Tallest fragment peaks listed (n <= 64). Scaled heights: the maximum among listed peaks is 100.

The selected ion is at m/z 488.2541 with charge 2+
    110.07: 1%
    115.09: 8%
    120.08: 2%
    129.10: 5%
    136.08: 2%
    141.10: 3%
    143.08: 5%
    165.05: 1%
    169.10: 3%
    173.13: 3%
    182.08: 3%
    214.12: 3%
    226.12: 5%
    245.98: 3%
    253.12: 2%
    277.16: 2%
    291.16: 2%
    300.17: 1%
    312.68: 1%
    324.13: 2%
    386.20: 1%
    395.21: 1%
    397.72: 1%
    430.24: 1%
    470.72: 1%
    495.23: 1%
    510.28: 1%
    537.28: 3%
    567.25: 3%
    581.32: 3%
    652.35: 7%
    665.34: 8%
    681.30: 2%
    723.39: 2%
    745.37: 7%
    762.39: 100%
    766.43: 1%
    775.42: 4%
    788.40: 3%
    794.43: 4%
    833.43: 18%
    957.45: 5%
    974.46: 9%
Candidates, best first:
  AAAPQRQAY | firm, 99%
Modifications: none
Molecular formula: C42H66N14O13
Mass error: +0.3 ppm
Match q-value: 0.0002
Protein: Esterase OVCA2 (OVCA2, Q8WZ82)
Position in protein: 210-218
Protein's organism: Homo sapiens
Neutral mass: 974.494 Da
Order not fixed by the main ion series: R6-Q7
Peaks accounted for: a2 115.09, immonium Y 136.08, int AP-CO 141.10, b2 143.08, int AP 169.10, y1 182.08, b3 214.12, int PQ 226.12, y2 253.12, b8²⁺ 397.72, int PQRQ 510.28, y4 537.28, int PQRQA 581.32, y5 665.34, b7 723.39, y6-NH3 745.37, y6 762.39, a8 766.43, b8 794.43, y7 833.43
Probably mixed in: GEHSGVNKF/2 at m/z 487.74, with b3 324.13, b6 567.25, b7 681.30, y7 788.40

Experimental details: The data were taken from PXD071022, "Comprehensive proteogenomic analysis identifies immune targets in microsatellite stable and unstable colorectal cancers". The sample was prepared from Homo sapiens. The sample: material: primary tumor tissue (colon); clinical group: colorectal signet ring cell carcinoma; extract: HLA class I peptides (W6/32 immunoprecipitation). The spectra come from peptides that were not subjected to protease digestion. Instrument | Orbitrap Ascend.